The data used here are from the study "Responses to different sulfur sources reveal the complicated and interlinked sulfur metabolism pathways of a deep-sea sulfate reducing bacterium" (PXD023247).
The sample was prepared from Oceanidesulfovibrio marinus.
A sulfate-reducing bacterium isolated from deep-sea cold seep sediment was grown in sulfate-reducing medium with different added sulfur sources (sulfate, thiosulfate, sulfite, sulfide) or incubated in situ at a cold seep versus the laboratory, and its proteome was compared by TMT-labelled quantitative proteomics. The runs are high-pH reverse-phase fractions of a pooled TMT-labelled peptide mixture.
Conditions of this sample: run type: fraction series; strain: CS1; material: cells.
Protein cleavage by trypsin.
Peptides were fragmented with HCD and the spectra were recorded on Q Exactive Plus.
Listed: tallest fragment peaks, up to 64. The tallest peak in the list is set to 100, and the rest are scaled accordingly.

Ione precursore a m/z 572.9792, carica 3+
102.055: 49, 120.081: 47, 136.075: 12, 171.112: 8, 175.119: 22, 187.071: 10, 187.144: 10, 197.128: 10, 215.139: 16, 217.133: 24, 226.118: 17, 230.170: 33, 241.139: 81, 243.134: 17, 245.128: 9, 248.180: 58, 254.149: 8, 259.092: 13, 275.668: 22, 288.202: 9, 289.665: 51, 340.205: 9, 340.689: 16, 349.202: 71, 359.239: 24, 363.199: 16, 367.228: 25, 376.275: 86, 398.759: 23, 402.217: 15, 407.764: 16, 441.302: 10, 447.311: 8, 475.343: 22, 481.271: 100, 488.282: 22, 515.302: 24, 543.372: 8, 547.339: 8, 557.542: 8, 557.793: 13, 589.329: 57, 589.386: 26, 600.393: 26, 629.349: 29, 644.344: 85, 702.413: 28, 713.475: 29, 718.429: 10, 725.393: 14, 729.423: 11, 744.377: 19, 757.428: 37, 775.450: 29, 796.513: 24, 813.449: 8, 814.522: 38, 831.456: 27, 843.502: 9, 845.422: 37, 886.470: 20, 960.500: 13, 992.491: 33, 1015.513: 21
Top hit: [TMT6plex]-GDLELEELTEAIR (prob. 99%)
PTMs: a TMT 6/10/11-plex tag on the N-terminus
Formula: C71[13C]4H126N17[15N]O27
Bond coverage: 11 of 12
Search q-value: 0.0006
Precursor neutral mass: 1715.916 Da
Order taken from the database: G1-D2
What each peak is: imm(E) = 102.055; y1 = 175.119; cleaved tag = 230.170; y2 = 288.202; y3 = 359.239; b2 = 402.217; y4 = 488.282; b3 = 515.302; y5 = 589.329; b4 = 644.344; y6 = 702.413; b5 = 757.428; y7-H2O = 813.449; y7 = 831.456; b6 = 886.470; y8 = 960.500; b7 = 1015.513